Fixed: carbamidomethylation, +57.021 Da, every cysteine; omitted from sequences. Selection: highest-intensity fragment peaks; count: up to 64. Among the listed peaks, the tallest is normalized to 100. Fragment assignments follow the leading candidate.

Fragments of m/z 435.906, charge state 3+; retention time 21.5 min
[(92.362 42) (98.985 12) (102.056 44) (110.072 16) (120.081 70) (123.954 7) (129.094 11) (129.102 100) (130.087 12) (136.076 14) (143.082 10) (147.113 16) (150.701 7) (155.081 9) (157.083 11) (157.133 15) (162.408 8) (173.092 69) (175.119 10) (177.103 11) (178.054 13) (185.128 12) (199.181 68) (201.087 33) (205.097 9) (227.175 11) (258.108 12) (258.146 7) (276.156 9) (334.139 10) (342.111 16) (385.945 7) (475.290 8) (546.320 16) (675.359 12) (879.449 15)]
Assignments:
y1 +K	147.113
y2 +E	276.156
y4 +AK	475.290
y5 +A	546.320
y6 +E	675.359
y8 +GF	879.449
b2 +II	227.175
y1-H2O	129.102
y1-NH3	130.087
y2-H2O	258.146
a2	199.181
int. AEG	258.108
int. EGF	334.139
imm. E	102.056
imm. F	120.081
ID: IIAEGFEAAKEK
Posterior probability: 0.99
Lower-ranked matches: none close
Modifications: none
Chemical formula: C59H96N14O19
Calculated mass: 1304.6976 Da
Intensity explained: 55%
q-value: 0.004
Taxon: Salmo salar
Measured neutral mass: 1304.696 Da
Order not fixed by the main ion series: A3-E4, G5-F6, A9-K10

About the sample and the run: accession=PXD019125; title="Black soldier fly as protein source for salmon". The analysed material came from Salmo salar. The study tested how diets with graded levels of black soldier fly larvae meal or paste, replacing part of the protein of a fishmeal and plant protein control diet, affect gut health, immune response and the skin mucus proteome of pre-smolt Atlantic salmon. Seven diets (two controls, three larvae meal levels, two larvae paste levels) were fed to triplicate tanks for seven weeks, and skin mucus from three fish per diet was analysed by label-free proteomics. Experimental condition: material: skin mucus; time: 7 weeks of feeding. Enzyme: trypsin. The measurements used Q Exactive as the mass spectrometer and HCD for fragmentation.